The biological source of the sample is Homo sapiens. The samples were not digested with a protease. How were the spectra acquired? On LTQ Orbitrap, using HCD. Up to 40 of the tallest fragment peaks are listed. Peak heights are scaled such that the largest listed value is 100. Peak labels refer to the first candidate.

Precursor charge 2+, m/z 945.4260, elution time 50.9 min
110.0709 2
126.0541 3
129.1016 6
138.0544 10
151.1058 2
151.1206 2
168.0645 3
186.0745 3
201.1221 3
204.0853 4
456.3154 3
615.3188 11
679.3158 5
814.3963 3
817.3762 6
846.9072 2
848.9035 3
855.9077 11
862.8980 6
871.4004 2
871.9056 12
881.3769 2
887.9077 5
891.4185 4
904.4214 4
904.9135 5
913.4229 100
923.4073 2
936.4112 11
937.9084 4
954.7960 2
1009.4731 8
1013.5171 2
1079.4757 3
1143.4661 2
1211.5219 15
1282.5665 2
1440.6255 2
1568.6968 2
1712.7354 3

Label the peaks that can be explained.
615.3188	y6-CH4SO
679.3158	y6
817.3762	y8-CH4SO
855.9077	y15-CH4SO 2+
862.8980	b15 2+
881.3769	y8
887.9077	y15 2+
913.4229	prec-CH4SO 2+
936.4112	prec-H2O 2+
1009.4731	b8
1079.4757	b9-NH3
1143.4661	y10
1211.5219	b10
1282.5665	b11
1440.6255	b13
1568.6968	b14

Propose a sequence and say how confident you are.
DTQFVRFDSDAASQRM(+15.99)
Est. probability: 99%

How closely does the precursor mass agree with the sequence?
Computed m/z 945.4260, giving 0.0 ppm error.

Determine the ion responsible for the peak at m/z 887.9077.
The identity of the m/z 887.9077 peak is y15 2+: the last 15 residues (TQFVRFDSDAASQRM), charge 2+.